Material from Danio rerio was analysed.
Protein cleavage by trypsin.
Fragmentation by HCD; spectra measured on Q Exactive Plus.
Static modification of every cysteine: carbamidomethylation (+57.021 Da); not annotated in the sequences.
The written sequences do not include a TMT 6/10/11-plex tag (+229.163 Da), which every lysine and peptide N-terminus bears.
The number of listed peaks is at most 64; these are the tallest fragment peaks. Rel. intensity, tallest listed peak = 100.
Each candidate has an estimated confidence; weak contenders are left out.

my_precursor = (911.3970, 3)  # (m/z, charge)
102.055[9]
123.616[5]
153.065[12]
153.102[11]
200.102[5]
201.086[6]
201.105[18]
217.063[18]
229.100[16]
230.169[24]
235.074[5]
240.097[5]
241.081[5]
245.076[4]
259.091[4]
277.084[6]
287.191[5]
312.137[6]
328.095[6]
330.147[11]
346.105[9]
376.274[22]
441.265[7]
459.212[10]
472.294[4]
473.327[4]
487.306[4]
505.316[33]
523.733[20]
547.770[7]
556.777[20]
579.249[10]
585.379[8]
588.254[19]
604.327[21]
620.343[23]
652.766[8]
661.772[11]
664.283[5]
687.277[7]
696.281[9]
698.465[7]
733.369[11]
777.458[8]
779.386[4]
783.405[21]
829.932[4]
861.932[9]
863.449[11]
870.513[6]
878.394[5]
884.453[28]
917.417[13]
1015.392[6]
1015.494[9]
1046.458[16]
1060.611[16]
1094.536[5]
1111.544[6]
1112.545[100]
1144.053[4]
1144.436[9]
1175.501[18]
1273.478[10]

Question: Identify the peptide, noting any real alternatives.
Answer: GPGYES[Phospho]DEEM[Oxidation]SLPMTYDEK (0.99)

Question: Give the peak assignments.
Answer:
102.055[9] Imm-E
123.616[5] ?
153.065[12] ?
153.102[11] ?
200.102[5] ?
201.086[6] ?
201.105[18] internal PM-28
217.063[18] internal M[Oxidation]S-18
229.100[16] internal PM
230.169[24] intact tag
235.074[5] internal M[Oxidation]S
240.097[5] ?
241.081[5] internal EE-18
245.076[4] internal DE
259.091[4] internal EE
277.084[6] internal EM[Oxidation]
287.191[5] b1
312.137[6] internal PMT-18
328.095[6] ?
330.147[11] internal PMT
346.105[9] ?
376.274[22] y1
441.265[7] b3
459.212[10] ?
472.294[4] ?
473.327[4] ?
487.306[4] y2-18
505.316[33] y2
523.733[20] ?
547.770[7] y7-18^2+
556.777[20] y7^2+
579.249[10] ?
585.379[8] ?
588.254[19] ?
604.327[21] b4
620.343[23] y3
652.766[8] ?
661.772[11] ?
664.283[5] ?
687.277[7] ?
696.281[9] ?
698.465[7] ?
733.369[11] b5
777.458[8] ?
779.386[4] ?
783.405[21] y4
829.932[4] ?
861.932[9] ?
863.449[11] ?
870.513[6] ?
878.394[5] ?
884.453[28] y5
917.417[13] b7-98
1015.392[6] b7
1015.494[9] y6
1046.458[16] b8-98
1060.611[16] ?
1094.536[5] y7-18
1111.544[6] ?
1112.545[100] y7
1144.053[4] ?
1144.436[9] b8
1175.501[18] b9-98
1273.478[10] b9

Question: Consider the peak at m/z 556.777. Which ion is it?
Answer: The ion y7^2+ gives the peak at m/z 556.777; it corresponds to the last 7 residues (PMTYDEK), charge 2+.

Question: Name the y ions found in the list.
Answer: y1, y2, y3, y4, y5, y6 and y7.

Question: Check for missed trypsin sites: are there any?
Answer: No missed cleavages.

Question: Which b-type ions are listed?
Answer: b1, b3, b4, b5, b7, b8 and b9.